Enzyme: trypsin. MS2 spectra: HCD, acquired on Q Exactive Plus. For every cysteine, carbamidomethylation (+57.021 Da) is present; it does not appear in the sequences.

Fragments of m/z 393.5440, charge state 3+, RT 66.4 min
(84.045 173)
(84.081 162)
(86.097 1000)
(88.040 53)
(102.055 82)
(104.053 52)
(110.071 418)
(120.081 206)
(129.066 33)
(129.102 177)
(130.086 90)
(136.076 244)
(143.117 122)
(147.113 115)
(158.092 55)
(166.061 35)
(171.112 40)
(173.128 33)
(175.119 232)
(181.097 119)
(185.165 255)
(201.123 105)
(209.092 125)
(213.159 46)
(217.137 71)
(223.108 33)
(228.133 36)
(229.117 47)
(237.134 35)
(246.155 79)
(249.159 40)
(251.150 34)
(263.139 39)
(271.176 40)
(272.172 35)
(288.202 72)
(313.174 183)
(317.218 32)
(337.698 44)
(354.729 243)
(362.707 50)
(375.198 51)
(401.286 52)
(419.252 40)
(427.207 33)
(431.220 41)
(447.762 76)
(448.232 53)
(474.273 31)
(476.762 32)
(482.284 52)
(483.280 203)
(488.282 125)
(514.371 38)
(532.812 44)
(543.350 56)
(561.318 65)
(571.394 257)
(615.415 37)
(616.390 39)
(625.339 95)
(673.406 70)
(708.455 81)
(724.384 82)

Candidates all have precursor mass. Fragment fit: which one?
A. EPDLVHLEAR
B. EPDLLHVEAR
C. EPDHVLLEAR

Answer: A (EPDLVHLEAR).

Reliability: 99%
Explained peaks: 175.119 is y1; 246.155 is y2; 375.198 is y3; 488.282 is y4; 625.339 is y5; 313.174 is y5²⁺; 362.707 is y6²⁺; 419.252 is y7²⁺; 476.762 is y8²⁺; 158.092 is y1-NH3; 209.092 is b2-H2O; 102.055 is a1; 84.045 is immonium E-H2O; 86.097 is immonium L/I; 88.040 is immonium D; 110.071 is immonium H